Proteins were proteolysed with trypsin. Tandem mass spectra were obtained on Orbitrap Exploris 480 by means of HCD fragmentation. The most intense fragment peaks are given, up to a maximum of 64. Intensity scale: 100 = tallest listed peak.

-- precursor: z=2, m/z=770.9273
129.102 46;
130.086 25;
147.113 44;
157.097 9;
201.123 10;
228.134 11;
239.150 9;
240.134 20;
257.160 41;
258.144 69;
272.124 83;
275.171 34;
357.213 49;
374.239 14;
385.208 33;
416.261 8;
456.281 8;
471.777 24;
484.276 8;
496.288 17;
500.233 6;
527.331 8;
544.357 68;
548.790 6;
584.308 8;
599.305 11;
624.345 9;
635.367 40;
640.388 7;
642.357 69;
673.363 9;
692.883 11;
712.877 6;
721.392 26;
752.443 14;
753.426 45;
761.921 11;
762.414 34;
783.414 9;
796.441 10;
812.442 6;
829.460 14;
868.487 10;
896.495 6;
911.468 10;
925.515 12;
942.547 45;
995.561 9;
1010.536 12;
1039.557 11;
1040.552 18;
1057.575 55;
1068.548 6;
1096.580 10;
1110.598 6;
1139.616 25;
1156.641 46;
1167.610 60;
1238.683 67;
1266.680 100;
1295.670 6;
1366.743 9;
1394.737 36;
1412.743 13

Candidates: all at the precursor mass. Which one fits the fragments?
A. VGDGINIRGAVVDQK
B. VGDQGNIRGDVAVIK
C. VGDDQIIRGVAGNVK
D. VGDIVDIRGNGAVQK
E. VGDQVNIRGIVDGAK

Pick D, VGDIVDIRGNGAVQK. The matched b and y ions number 9 for A, 7 for B, 8 for C, 26 for D and 9 for E.

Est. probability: 0.99
Fragment ions: 1266.680 [b13], 272.124 [b3], 258.144 [y2-NH3], 1238.683 [a13], 1167.610 [b12], 1057.575 [y10], 357.213 [y3-NH3], 1156.641 [y11], 129.102 [a2], 942.547 [y9], 147.113 [y1], 257.160 [y2-H2O], 635.367 [y12++], 1394.737 [b14], 275.171 [y2], 762.414 [parent-NH3++], 385.208 [b4], 721.392 [y14++], 1139.616 [y11-NH3], 130.086 [y1-NH3], 471.777 [y9++], 1040.552 [y10-NH3], 829.460 [y8], 374.239 [y3], 925.515 [b9], 761.921 [parent-H2O++], 228.134 [int. VQ], 692.883 [y13++], 1039.557 [b10], 599.305 [b6], 868.487 [b8], 1096.580 [b11], 1366.743 [y13-H2O], 157.097 [b2], 673.363 [y7], 484.276 [b5], 584.308 [b12++], 456.281 [a5], 812.442 [y8-NH3], 548.790 [b11++], 712.877 [y14-NH3++]